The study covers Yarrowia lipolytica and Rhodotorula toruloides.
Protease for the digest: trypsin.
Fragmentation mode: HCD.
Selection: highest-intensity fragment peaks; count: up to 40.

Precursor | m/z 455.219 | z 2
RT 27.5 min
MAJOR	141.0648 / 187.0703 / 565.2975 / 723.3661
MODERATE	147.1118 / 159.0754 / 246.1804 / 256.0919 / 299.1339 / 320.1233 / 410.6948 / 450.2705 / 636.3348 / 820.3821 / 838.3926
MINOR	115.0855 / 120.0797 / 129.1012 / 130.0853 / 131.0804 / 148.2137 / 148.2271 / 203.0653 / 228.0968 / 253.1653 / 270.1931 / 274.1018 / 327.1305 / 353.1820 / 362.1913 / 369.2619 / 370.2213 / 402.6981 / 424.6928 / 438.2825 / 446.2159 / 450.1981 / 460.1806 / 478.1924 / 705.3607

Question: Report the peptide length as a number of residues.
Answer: 9 amino acid residues.

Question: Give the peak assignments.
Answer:
120.08  immonium F
129.10  y1-H2O+
130.09  y1-NH3+
147.11  y1+
159.08  a2+
187.07  b2+
203.07  int DS
246.18  y2+
256.09  b3-H2O+
274.10  b3+
320.12  int DGF
327.13  b4-H2O+
353.18  y7-H2O++
362.19  y7++
410.69  y8-H2O++
446.22  precursor-H2O++
450.27  y4+
565.30  y5+
636.33  y6+
705.36  y7-H2O+
723.37  y7+
820.38  y8-H2O+
838.39  y8+

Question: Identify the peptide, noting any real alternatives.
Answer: {"ADSADGFVK": 0.99}

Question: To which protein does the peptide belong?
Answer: Inositol-3-phosphate synthase (RHTO0S_16e04588g, A0A061BME0, Rhodotorula toruloides), residues 439 to 447; number of other genes with the same peptide: 2.